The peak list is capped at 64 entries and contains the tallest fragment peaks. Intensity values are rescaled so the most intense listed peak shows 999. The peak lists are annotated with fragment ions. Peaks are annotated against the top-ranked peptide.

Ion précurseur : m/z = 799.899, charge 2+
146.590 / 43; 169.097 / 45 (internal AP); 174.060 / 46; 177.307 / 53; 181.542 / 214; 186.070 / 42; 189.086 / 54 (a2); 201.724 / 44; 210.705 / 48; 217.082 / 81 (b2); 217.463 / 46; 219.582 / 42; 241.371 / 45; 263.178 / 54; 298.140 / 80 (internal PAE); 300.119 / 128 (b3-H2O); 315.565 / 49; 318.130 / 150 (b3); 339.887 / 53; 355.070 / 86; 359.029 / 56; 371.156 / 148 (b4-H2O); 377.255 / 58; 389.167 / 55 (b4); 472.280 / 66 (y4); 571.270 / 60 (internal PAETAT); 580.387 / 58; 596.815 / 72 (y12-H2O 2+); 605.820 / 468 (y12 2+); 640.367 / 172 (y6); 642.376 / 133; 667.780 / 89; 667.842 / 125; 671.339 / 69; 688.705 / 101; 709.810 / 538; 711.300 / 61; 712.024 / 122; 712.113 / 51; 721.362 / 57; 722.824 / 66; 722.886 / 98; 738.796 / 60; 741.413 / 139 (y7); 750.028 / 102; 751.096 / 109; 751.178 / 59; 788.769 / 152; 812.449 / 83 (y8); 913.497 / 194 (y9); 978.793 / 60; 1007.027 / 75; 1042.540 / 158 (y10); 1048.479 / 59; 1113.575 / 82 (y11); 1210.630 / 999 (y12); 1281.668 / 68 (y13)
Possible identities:
- SETAPAETATPAPVEK (99%)
Modified residues: none; Chemical formula: C68H111N17O27; Calculated monoisotopic mass: 1597.7835 Da; Matched intensity: 51%; Backbone bonds with an ion: 10 of 15; Organism: Homo sapiens

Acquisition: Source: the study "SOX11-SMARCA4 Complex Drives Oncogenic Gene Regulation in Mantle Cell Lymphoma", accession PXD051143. The material is from Homo sapiens. Recorded for this sample: strain: JVM2; material: nuclear protein extract; genotype: BioID2 only (control); treatment: doxycycline 0.1 ug/mL and biotin 50 uM; time: 24 h; extract: streptavidin pull-down of biotinylated proteins. Proteolytic enzyme: trypsin. Spectra were recorded on Orbitrap Fusion Lumos using HCD fragmentation.